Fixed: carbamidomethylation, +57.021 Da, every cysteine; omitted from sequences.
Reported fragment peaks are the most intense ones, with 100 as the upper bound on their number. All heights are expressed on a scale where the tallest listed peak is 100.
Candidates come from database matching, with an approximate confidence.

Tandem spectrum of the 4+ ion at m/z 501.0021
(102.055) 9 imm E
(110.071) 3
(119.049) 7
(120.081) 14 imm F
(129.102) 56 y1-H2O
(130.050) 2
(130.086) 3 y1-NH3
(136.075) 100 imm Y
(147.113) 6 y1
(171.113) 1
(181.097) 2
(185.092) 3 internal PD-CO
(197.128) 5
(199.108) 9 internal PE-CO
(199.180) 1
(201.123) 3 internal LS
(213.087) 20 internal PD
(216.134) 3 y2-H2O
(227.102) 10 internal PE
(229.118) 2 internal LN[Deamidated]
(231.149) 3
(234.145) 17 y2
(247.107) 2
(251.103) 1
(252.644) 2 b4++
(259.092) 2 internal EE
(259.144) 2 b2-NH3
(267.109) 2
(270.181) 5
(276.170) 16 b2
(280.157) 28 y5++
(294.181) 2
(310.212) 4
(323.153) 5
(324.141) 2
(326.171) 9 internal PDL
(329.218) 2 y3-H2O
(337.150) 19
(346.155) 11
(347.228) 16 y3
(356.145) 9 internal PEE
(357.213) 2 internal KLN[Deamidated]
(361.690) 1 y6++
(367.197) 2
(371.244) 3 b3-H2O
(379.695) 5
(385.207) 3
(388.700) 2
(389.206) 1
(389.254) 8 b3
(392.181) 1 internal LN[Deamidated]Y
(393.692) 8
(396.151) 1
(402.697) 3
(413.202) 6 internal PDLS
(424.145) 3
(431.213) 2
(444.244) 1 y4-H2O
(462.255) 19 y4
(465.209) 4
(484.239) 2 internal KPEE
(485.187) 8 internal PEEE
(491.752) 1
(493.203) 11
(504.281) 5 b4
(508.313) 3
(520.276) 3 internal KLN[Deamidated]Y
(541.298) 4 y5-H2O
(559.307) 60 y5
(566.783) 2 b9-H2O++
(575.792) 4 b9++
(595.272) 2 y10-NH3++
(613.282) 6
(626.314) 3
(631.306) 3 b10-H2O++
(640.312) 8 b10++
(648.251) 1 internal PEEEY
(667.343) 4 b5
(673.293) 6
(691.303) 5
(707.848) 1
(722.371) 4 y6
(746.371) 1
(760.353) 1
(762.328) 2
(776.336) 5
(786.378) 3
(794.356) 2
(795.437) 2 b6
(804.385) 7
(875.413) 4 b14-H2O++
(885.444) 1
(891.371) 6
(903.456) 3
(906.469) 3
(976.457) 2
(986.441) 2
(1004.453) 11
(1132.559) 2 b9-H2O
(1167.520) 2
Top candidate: FKLN[Deamidated]YKPEEEYPDLSK
ID confidence: confident
Lower-ranked matches: none in contention
PTMs: deamidation on N4; Error: +0.7 ppm; Explained intensity: 72%; Protein: Creatine kinase M-type (CKM, P06732); Location: 10-25; Taxon: Homo sapiens; Precursor neutral mass: 1999.979 Da; Order not fixed by the main ion series: F1-K2, P7-E9

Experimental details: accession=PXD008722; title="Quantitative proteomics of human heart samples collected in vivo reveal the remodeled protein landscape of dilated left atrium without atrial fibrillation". The specimen is from Homo sapiens. Recorded for this sample: material: right atrium biopsy; clinical group: mitral valve regurgitation; fraction: 8. For digestion, trypsin was used. Setup: Q Exactive, HCD.